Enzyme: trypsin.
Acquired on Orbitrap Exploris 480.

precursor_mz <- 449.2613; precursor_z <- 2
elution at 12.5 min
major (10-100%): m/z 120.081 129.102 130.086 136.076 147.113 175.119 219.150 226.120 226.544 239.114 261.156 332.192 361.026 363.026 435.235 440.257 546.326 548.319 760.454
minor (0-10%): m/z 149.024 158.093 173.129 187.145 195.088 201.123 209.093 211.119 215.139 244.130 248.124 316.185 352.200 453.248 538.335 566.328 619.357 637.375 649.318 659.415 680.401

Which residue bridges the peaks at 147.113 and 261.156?
Spacing 114.043 -> asparagine (N), residue mass 114.043.

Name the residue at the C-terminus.
Lysine, written K.

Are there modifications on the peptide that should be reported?
No, none.

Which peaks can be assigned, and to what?
147.113 -> y1 | 261.156 -> y2 | 332.192 -> y3 | 546.326 -> y5 | 659.415 -> y6 | 760.454 -> y7 | 239.114 -> b2 | 352.200 -> b3 | 453.248 -> b4 | 566.328 -> b5 | 637.375 -> b6 | 129.102 -> y1-H2O | 130.086 -> y1-NH3 | 244.130 -> y2-NH3 | 435.235 -> b4-H2O | 548.319 -> b5-H2O | 619.357 -> b6-H2O | 211.119 -> a2 | 538.335 -> a5 | 440.257 -> p-H2O^2+ | 187.145 -> TI-CO internal | 215.139 -> TI internal | 316.185 -> TIT internal

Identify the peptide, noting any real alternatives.
HTITIANK (99%)

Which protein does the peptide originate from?
Coatomer subunit alpha (DAEQUDRAFT_668545, A0A165QUH2, Daedalea quercina), residues 508 to 515; it is shared, with other genes numbering 1.

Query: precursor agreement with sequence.
Error +0.1 ppm vs. calculated m/z 449.2613.